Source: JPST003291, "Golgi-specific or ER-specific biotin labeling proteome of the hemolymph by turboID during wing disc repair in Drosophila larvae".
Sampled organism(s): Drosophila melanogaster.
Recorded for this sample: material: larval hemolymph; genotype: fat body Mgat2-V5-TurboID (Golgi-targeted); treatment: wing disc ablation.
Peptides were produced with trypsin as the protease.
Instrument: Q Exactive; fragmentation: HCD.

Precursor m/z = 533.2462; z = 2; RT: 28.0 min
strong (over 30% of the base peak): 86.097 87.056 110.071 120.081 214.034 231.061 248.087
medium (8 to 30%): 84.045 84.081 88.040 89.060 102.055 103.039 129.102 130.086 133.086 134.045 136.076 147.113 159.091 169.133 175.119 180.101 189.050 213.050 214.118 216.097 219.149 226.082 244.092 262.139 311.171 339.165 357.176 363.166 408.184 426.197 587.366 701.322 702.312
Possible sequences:
1. ENLSQFVND (0.98)
Molecular formula: C45H68N12O18
Theoretical neutral mass: 1064.4775 Da
Error: +0.4 ppm
Explained intensity: 59%
Bonds covered: 4 of 8
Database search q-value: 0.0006
From protein: Larval serum protein 1 gamma chain (Lsp1gamma, P11997)
Protein positions: 241-249
Taxon: Drosophila melanogaster
Peptide ends: one end was not made by the enzyme
Residues whose order the peaks leave open: E1-N2, S4-V7
Fragment ions: {"immonium L/I": 86.097, "immonium F": 120.081, "y2": 248.087, "y2-NH3": 231.061, "immonium N": 87.056, "b2": 244.092, "immonium E-H2O": 84.045, "a2": 216.097, "y1": 134.045, "b3-H2O": 339.165, "b2-H2O": 226.082, "immonium D": 88.040, "b3": 357.176, "b6-H2O": 701.322, "internal SQF": 363.166, "a1": 102.055, "b4-H2O": 426.197, "internal VN": 214.118, "b6-NH3": 702.312}